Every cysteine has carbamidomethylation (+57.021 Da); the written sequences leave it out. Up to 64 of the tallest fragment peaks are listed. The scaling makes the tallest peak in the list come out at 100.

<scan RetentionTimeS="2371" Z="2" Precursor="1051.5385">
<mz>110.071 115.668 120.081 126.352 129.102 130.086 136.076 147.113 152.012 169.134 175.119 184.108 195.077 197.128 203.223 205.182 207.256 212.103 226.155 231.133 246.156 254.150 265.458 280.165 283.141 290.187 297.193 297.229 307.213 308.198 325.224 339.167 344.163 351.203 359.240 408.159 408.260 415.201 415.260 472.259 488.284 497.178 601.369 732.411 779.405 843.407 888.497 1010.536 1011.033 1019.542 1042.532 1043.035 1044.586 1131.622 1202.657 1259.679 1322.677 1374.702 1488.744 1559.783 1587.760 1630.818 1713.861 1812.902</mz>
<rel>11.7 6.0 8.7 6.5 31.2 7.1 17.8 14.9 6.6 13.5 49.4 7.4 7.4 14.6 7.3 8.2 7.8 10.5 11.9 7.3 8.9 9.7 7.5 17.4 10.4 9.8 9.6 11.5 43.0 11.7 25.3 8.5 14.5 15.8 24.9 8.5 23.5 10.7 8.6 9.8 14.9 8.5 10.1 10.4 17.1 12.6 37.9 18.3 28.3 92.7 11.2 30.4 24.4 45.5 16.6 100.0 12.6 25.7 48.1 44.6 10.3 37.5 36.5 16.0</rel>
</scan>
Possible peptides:
- KPVM[Oxidation]AANDGASGVGVMIEIAR - tentative
- KPVM[Oxidation]AANDGASGVGVMIELAR - tentative
Neutral mass: 2101.062 Da
Peak annotations for the first candidate:
1259.68	y13
1019.54	precursor-CH4SO 2+
175.12	y1
1488.74	y15
1131.62	y11
1559.78	y16
307.21	b3-H2O
888.50	y8
1630.82	y17
1713.86	y18-CH4SO
1043.04	precursor-NH3 2+
1374.70	y14
325.22	b3
359.24	y3
1044.59	y10
408.26	b4-CH4SO
779.41	b8-CH4SO
1202.66	y12
488.28	y4
197.13	int PV
344.16	int PVM[Oxidation]
169.13	int PV-CO
843.41	b8
226.16	b2
308.20	b3-NH3
297.23	a3
1042.53	precursor-H2O 2+
415.20	int PVM[Oxidation]A
732.41	y6
601.37	y5
472.26	b4
246.16	y2

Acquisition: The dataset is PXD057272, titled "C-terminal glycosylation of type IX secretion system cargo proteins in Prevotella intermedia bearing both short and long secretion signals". The sample material stems from Prevotella intermedia ATCC 25611 = DSM 20706. Conditions of this sample: strain: ATCC 25611; medium: brain-heart infusion and tryptic soy broth with hemin, vitamin K and cysteine; time: 24 h growth. enzyme=trypsin. Acquisition was done on Orbitrap Fusion Lumos.